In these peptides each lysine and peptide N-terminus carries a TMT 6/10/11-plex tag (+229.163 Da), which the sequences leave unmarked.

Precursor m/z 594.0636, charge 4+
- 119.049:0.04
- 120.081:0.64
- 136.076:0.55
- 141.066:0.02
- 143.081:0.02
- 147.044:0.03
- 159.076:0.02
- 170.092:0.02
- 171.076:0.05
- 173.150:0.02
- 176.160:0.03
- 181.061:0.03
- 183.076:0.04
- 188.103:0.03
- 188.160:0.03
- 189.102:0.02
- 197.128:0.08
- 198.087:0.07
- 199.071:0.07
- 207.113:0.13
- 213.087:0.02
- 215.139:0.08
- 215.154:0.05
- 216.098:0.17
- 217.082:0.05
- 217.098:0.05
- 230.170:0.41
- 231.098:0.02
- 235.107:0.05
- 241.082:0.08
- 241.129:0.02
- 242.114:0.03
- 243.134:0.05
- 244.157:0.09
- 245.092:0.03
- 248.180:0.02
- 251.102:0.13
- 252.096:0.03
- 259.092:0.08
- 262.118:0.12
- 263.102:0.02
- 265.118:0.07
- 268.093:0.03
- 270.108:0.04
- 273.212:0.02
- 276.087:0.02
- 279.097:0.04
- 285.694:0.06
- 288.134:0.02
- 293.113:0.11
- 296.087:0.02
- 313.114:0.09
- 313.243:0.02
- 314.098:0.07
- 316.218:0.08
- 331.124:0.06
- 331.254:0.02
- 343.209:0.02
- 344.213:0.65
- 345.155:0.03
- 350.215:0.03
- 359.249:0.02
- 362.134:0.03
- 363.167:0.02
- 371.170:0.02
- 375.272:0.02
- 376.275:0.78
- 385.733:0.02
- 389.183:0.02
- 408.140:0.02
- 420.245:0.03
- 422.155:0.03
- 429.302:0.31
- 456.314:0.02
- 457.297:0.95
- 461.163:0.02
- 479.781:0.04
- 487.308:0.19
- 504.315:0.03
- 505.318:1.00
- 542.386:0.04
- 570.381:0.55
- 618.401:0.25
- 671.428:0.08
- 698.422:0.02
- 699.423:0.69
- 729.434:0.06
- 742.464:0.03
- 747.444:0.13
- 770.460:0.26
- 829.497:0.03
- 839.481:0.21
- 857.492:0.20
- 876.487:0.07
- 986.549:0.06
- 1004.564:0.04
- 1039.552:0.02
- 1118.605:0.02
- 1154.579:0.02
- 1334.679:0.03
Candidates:
#1 NILEASFNTDYEEIEK	confident
Calculated mass: 2372.2153 Da
Share of listed intensity explained: 89%
Order not fixed by the main ion series: none
Fragment matches: y2 = 505.32 | b2 = 457.30 | y1 = 376.28 | b4 = 699.42 | b1 = 344.21 | immonium F = 120.08 | b3 = 570.38 | immonium Y = 136.08 | intact tag = 230.17 | a2 = 429.30 | b5 = 770.46 | y3 = 618.40 | b6-H2O = 839.48 | b6 = 857.49 | y2-H2O = 487.31 | internal NT = 216.10 | internal DY-CO = 251.10 | internal SF-CO = 207.11 | y4 = 747.44 | internal FN = 262.12 | internal YE = 293.11 | internal NTD-H2O = 313.11 | y2-H2O(2+) = 244.16 | a4 = 671.43 | internal EE = 259.09 | internal EE-H2O = 241.08 | internal LE-CO = 215.14 | a1 = 316.22 | internal TD-H2O = 199.07 | internal NT-H2O = 198.09 | internal YE-CO = 265.12 | y5 = 876.49 | b7-H2O = 986.55 | y4-H2O = 729.43 | internal NTD = 331.12 | internal TD = 217.08 | internal SF = 235.11 | internal LE = 243.13 | internal SF-H2O = 217.10 | a3 = 542.39 | internal DY = 279.10 | b7 = 1004.56 | internal NT-CO = 188.10 | a6 = 829.50 | internal YEE = 422.16 | internal FNT-H2O = 345.16 | b10 = 1334.68 | a5 = 742.46 | internal DYE = 408.14 | b8 = 1118.61 | y6 = 1039.55 | internal EE-CO = 231.10 | internal AS = 159.08 | y7 = 1154.58 | internal AS-H2O = 141.07 | y1-NH3 = 359.25 | internal FNT = 363.17

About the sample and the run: Taxonomy: Lathyrus oleraceus subsp. oleraceus. The sample: material: seed protein isolate. Protease for the digest: trypsin. Spectra from Q Exactive, fragmentation method HCD.